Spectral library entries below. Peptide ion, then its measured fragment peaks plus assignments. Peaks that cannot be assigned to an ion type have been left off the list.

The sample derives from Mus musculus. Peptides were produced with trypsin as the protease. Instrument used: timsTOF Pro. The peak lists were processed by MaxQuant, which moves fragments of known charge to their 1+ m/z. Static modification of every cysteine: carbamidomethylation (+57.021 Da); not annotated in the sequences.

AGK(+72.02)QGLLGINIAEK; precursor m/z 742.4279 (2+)
329.181	7	b3
347.194	2	y3
457.239	6	b4
460.277	1	y4
497.232	1	b5-NH3
514.264	3	b5
574.320	8	y5
599.349	3	a6
609.333	2	b6-H2O
627.347	9	b6
687.404	4	y6
740.429	9	b7
744.422	34	y7
797.446	4	b8
857.508	20	y8
910.532	1	b9
970.596	5	y9
1027.613	19	y10
1137.655	4	b11
1155.673	10	y11
1338.754	2	y12-NH3
1355.791	6	y12
1483.847	100	p
Confidence in the match: 0.90